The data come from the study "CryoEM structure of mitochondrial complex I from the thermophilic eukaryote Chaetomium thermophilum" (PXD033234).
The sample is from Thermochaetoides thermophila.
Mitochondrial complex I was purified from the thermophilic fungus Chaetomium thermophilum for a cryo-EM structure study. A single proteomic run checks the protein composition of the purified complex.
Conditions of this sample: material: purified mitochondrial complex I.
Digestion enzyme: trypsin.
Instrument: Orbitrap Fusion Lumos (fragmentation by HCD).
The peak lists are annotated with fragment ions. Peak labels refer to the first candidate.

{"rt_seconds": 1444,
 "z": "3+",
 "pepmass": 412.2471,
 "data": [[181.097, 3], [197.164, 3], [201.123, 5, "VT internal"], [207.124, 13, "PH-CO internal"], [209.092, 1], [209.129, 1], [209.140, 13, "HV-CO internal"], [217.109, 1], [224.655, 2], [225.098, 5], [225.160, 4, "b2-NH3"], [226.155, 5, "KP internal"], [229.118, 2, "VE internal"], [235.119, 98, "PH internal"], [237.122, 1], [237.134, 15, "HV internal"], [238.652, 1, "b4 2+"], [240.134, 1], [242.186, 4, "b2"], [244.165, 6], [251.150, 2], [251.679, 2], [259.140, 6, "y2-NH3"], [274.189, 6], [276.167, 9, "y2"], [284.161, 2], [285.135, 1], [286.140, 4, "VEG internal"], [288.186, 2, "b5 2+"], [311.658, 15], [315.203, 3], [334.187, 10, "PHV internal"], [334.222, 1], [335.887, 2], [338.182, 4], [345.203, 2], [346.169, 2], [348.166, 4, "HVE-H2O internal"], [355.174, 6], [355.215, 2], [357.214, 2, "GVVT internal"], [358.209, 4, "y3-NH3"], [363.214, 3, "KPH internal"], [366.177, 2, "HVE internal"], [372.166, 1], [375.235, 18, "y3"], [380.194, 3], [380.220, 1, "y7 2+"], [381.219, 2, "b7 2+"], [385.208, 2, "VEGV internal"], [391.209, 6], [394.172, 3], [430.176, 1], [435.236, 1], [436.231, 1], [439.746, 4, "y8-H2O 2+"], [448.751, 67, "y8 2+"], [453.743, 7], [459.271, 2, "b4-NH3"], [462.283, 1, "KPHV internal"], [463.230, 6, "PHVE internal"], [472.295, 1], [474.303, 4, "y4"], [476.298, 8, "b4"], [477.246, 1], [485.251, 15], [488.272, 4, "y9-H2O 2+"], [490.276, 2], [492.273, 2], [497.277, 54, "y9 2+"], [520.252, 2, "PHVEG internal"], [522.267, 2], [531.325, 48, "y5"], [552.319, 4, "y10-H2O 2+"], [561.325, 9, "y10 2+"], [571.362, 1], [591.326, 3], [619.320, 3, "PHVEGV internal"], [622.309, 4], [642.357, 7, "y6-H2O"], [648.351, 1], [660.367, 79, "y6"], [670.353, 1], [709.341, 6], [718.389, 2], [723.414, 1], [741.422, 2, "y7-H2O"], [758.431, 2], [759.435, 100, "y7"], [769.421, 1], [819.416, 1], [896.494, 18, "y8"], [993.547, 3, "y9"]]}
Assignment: LKPHVEGVVTR 99%
Modifications: none; Molecular formula: C55H95N17O15; Theoretical neutral mass: 1233.7194 Da; Matched intensity: 82%; Bond coverage: 9 of 10; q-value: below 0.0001; Species: Chaetomium thermophilum; Observed mass: 1233.719 Da; Order not shown by the fragments: T10-R11